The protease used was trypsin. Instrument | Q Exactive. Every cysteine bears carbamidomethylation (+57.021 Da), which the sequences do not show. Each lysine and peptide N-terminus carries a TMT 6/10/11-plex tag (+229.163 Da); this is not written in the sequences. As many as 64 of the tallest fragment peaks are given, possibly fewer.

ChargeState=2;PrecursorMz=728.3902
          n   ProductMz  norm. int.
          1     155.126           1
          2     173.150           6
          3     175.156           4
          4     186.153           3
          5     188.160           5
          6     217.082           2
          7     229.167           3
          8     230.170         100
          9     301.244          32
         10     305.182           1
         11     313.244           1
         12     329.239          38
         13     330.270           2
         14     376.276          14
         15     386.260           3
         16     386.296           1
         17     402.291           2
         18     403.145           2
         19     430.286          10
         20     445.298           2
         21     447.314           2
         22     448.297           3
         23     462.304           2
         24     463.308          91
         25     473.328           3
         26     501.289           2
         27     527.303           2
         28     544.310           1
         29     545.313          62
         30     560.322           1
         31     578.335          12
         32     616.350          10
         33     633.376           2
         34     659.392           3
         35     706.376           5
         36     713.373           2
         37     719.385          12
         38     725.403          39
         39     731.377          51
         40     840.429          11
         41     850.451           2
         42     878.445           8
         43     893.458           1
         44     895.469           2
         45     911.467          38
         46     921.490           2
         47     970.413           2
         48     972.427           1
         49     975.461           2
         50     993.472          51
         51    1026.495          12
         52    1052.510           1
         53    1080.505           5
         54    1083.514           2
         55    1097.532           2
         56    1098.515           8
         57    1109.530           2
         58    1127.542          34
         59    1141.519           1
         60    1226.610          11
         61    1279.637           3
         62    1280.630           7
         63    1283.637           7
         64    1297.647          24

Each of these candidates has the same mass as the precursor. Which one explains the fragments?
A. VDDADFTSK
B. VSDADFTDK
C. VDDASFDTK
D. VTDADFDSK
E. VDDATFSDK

D - VTDADFDSK. Matched b and y ion counts: 6 for A, 4 for B, 4 for C, 16 for D and 8 for E.

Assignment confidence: very high, 99%
Fragment matches:
- 376.276: y(1)
- 463.308: y(2)
- 578.335: y(3)
- 725.403: y(4)
- 840.429: y(5)
- 911.467: y(6)
- 1026.495: y(7)
- 1127.542: y(8)
- 329.239: b(1)
- 430.286: b(2)
- 545.313: b(3)
- 616.350: b(4)
- 731.377: b(5)
- 878.445: b(6)
- 993.472: b(7)
- 1080.505: b(8)
- 445.298: y(2)-H2O
- 560.322: y(3)-H2O
- 893.458: y(6)-H2O
- 1109.530: y(8)-H2O
- 527.303: b(3)-H2O
- 713.373: b(5)-H2O
- 975.461: b(7)-H2O
- 301.244: a(1)
- 402.291: a(2)
- 850.451: a(6)
- 1052.510: a(8)
- 719.385: prec-H2O^2+
- 217.082: internal TD
- 403.145: internal TDAD
- 230.170: intact tag